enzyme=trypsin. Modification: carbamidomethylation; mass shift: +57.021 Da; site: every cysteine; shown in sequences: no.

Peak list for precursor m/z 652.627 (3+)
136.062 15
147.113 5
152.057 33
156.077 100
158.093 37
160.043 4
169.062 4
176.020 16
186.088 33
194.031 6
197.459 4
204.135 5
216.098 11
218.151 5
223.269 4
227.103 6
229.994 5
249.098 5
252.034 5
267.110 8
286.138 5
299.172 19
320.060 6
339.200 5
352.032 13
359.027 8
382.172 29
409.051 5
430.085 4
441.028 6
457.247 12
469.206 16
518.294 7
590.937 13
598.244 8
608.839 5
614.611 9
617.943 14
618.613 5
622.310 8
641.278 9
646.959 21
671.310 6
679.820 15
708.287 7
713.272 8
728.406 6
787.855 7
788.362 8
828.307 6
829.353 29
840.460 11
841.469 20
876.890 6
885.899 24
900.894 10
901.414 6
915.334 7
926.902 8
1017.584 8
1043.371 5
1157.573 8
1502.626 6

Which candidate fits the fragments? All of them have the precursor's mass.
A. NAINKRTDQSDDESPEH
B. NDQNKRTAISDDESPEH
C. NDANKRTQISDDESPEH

Choose A, NAINKRTDQSDDESPEH.

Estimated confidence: 99%
Fragment matches:
- 156.077: y1
- 158.093: a2
- 169.062: b2-NH3
- 186.088: b2
- 216.098: int QS
- 227.103: int PE
- 267.110: y2-H2O
- 299.172: b3
- 382.172: y3
- 457.247: b8++
- 469.206: y4
- 590.937: y15+++
- 598.244: y5
- 614.611: y16+++
- 622.310: b11++
- 646.959: parent-NH3+++
- 671.310: b12-NH3++
- 679.820: b12++
- 708.287: y12++
- 713.272: y6
- 787.855: b14++
- 788.362: b14++ 13C
- 828.307: y7
- 829.353: y14++
- 876.890: y15-H2O++
- 885.899: y15++
- 900.894: b16++
- 915.334: y8